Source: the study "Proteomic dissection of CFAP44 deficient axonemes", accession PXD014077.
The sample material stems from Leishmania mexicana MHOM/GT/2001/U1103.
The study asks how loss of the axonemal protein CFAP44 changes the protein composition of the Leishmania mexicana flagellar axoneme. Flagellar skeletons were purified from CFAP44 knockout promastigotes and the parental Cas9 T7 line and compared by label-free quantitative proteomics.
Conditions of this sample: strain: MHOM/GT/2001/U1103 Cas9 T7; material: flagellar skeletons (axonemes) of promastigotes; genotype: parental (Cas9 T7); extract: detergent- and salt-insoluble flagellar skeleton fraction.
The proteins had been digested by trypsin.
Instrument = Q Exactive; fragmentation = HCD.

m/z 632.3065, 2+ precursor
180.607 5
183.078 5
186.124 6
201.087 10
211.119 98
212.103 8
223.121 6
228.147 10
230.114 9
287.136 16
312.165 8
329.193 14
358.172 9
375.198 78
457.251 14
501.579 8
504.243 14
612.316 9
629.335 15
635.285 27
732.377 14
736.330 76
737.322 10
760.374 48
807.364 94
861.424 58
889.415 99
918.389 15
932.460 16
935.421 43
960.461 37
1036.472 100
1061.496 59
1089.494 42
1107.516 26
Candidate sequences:
- ARTQATMEAER: secure
Calculated mass: 1262.6037 Da
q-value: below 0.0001
Species: Leishmania mexicana
Observed mass: 1262.598 Da
Residues whose order the peaks leave open: A1-R2
Peak assignments: 375.198: y3+ +AER; 504.243: y4+ +E; 635.285: y5+ +M; 736.330: y6+ +T; 807.364: y7+ +A; 935.421: y8+ +Q; 1036.472: y9+ +T; 228.147: b2+ +AR; 329.193: b3+ +T; 457.251: b4+ +Q; 629.335: b6+ +AT; 760.374: b7+ +M; 889.415: b8+ +E; 960.461: b9+ +A; 1089.494: b10+ +E; 287.136: y2-NH3+; 358.172: y3-NH3+; 918.389: y8-NH3+; 211.119: b2-NH3+; 312.165: b3-NH3+; 612.316: b6-NH3+; 732.377: a7+; 861.424: a8+; 932.460: a9+; 1061.496: a10+; 183.078: EA-H2O internal; 201.087: EA internal; 212.103: TQ-H2O internal; 230.114: TQ internal